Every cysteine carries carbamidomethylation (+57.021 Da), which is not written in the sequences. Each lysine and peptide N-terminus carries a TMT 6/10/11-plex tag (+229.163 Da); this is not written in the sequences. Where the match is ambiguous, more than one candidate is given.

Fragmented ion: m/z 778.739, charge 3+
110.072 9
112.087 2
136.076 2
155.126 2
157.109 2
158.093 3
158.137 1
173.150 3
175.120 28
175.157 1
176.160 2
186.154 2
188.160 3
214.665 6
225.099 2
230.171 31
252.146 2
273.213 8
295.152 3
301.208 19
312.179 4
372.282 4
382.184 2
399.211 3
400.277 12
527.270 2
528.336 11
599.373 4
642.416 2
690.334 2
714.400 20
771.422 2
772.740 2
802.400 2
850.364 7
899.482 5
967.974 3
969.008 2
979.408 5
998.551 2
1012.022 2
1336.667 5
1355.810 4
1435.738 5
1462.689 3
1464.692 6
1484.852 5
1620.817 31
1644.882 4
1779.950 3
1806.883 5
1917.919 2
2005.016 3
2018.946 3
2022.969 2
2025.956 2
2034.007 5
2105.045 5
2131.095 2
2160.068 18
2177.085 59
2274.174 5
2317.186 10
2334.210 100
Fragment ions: 175.120 [y1 +R], 312.179 [y2 +H], 399.211 [y3 +S], 527.270 [y4 +Q], 690.334 [y5 +Y], 850.364 [y6 +C], 979.408 [y7 +E], 1336.667 [y8 +K], 1435.738 [y9 +V], 1620.817 [y11 +GQ], 1806.883 [y13 +AD], 967.974 [y14^2 +Q], 2034.007 [y15 +V], 301.208 [b1 +A], 400.277 [b2 +V], 528.336 [b3 +Q], 599.373 [b4 +A], 714.400 [b5 +D], 771.422 [b6 +G], 899.482 [b7 +Q], 998.551 [b8 +V], 1355.810 [b9 +K], 1484.852 [b10 +E], 1644.882 [b11 +C], 1012.022 [b14^2 +YQS], 157.109 [y1-H2O], 158.093 [y1-NH3], 295.152 [y2-NH3], 382.184 [y3-NH3], 802.400 [y11-NH3^2], 1917.919 [y14-NH3], 2005.016 [b14-H2O], 273.213 [a1], 372.282 [a2], 772.740 [prec-H2O^3], 2334.210 [prec], 225.099 [SH internal], 642.416 [GQVK internal], 110.072 [Imm-H], 112.087 [Imm-R-NH3], 136.076 [Imm-Y], 230.171 [intact tag]
Rank 1: AVQADGQVKECYQSHR - 0.99
PTMs: only the fixed ones
Monoisotopic mass: 2333.1952 Da
Cleavages seen: 15 of 15
Organism: Homo sapiens
Precursor neutral mass: 2333.195 Da
Order taken from the database: none

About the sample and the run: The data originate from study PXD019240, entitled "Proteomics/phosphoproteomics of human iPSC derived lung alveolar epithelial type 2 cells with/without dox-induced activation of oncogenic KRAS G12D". Sample species: Homo sapiens. Sample conditions: strain: iPSC line with NKX2-1 GFP and SFTPC tdTomato reporters; material: iPSC-derived alveolar epithelial type 2 cells; genotype: doxycycline-inducible KRAS G12D in AAVS1; extract: whole proteome; tmt mix: doxycycline vs vehicle. The proteins were cleaved with trypsin. The instrument used was Q Exactive HF-X. Processing: isotope clusters collapsed and converted to charge 1; other peaks left as measured.